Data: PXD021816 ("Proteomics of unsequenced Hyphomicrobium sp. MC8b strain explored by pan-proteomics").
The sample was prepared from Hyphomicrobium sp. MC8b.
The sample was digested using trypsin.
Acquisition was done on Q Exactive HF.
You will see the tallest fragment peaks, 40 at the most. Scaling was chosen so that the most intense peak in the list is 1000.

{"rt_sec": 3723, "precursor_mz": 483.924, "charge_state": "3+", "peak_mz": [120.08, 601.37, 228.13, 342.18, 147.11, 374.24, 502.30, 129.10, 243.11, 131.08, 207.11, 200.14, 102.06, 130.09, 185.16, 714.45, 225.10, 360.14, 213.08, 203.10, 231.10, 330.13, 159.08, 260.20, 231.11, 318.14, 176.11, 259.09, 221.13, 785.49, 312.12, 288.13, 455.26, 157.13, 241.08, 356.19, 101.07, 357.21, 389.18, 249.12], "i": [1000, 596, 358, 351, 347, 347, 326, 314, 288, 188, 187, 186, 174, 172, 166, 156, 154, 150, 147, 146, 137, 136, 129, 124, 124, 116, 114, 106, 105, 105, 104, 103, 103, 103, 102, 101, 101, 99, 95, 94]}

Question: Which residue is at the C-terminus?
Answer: K (lysine).

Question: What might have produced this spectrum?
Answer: ASFTEEALVQNIK, confident

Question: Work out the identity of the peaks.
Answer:
m/z 120.08: imm(F)
m/z 601.37: y5
m/z 228.13: internal VQ
m/z 342.18: internal VQN
m/z 147.11: y1
m/z 374.24: y3
m/z 502.30: y4
m/z 129.10: y1-H2O
m/z 243.11: internal QN
m/z 131.08: a2
m/z 200.14: internal VQ-CO
m/z 102.06: imm(E)
m/z 130.09: y1-NH3
m/z 714.45: y6
m/z 360.14: internal TEE
m/z 203.10: internal TE-CO
m/z 231.10: internal TE
m/z 330.13: internal EEA
m/z 159.08: b2
m/z 260.20: y2
m/z 231.11: internal FT-H2O
m/z 259.09: internal EE
m/z 221.13: internal FT-CO
m/z 785.49: y7
m/z 312.12: internal EEA-H2O
m/z 288.13: b3-H2O
m/z 455.26: internal LVQN
m/z 241.08: internal EE-H2O
m/z 356.19: internal QNI
m/z 101.07: imm(Q)
m/z 357.21: y3-NH3
m/z 389.18: b4-H2O
m/z 249.12: internal FT

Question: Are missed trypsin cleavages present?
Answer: None present.

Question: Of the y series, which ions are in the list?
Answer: y1, y2, y3, y4, y5, y6 and y7.